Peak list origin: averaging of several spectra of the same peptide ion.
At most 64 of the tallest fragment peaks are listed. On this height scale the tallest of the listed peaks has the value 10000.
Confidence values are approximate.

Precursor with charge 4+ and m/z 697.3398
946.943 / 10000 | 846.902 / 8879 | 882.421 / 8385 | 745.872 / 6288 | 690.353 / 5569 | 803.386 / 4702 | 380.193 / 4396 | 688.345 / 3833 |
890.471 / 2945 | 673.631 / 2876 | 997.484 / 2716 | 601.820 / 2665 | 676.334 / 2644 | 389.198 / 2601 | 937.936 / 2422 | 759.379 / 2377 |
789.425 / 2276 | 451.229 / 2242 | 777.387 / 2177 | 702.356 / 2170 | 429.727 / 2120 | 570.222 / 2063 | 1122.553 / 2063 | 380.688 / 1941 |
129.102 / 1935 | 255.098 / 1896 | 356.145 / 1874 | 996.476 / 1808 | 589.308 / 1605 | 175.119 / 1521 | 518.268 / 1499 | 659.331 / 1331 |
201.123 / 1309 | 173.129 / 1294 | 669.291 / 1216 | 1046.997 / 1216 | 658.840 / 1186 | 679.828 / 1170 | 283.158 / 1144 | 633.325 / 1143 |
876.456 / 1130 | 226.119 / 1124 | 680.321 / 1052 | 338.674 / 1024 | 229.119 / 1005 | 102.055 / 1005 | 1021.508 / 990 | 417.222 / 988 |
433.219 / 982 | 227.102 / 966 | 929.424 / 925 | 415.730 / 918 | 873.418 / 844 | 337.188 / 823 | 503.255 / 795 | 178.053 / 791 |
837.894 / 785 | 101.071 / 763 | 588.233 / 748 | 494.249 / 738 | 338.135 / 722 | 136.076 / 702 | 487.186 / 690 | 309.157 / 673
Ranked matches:
1. EPKNPQTVEASDSSNPMVDRSTIQR	firm
Theoretical neutral mass: 2785.3301 Da | Matched intensity: 55% | Backbone bonds with an ion: 12 of 24
Assigned peaks: 946.943 -> y17++; 846.902 -> y15++; 882.421 -> y16++; 745.872 -> y13++; 803.386 -> y14++; 601.820 -> y10++; 389.198 -> b7-H2O++; 937.936 -> y17-H2O++; 451.229 -> b4-H2O+; 777.387 -> b7-H2O+; 702.356 -> y12++; 429.727 -> y7-NH3++; 996.476 -> y18++; 175.119 -> y1+; 659.331 -> y11++ M+1; 201.123 -> int TV; 173.129 -> int TV-CO; 1046.997 -> y19++; 658.840 -> y11++; 876.456 -> b8-H2O+; 226.119 -> b4-H2O++; 338.674 -> b6-H2O++; 229.119 -> int VE; 102.055 -> a1+; 227.102 -> b2+; 873.418 -> y16-H2O++; 337.188 -> b3-H2O+; 503.255 -> b9-H2O++; 837.894 -> y15-H2O++; 101.071 -> Q immonium

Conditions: organism=Escherichia coli. The fragmentation method was HCD.